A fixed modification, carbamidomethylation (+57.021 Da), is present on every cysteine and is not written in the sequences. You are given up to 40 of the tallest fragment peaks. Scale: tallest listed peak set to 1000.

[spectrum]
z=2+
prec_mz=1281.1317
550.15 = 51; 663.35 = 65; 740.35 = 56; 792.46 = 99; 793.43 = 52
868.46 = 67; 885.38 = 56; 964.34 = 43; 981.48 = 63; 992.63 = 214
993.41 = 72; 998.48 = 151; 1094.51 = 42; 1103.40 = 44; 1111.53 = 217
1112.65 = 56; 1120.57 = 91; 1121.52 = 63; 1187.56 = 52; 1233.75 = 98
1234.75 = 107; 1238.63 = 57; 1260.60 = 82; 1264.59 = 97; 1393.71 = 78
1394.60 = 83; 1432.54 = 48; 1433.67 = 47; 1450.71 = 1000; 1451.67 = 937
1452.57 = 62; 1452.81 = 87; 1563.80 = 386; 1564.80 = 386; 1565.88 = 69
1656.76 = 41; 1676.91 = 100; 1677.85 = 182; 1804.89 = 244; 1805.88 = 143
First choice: LAEDNDVQIIGCLQSLELNGMTK
Reliability: 99%
Calculated monoisotopic mass: 2560.2513 Da; Precursor error: -1.0 ppm; Protein's organism: Acidithiobacillus caldus
Marked peaks:
  1450.71 y13
  1451.67 y13 iso1
  1563.80 y14
  1564.80 y14 iso1
  1804.89 y16
  1111.53 b10
  992.63 y9
  998.48 b9
  1805.88 y16 iso1
  1676.91 y15
  792.46 y7
  1233.75 y11
  1120.57 y10
  1394.60 y12 iso1
  1393.71 y12
  868.46 b8-NH3
  663.35 y6
  981.48 b9-NH3
  1121.52 y10 iso1
  885.38 b8
  740.35 b7-NH3
  1112.65 b10 iso1
  793.43 y7 iso1
  550.15 y5
  1094.51 b10-NH3
  1656.76 b15

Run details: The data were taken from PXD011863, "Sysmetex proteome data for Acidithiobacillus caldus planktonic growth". Taxon: Acidithiobacillus caldus. The sample: material: planktonic cells. Proteins were proteolysed with trypsin. Mass spectrometer used: LTQ Orbitrap Elite. The fragment scans are low resolution (about ±0.5 m/z).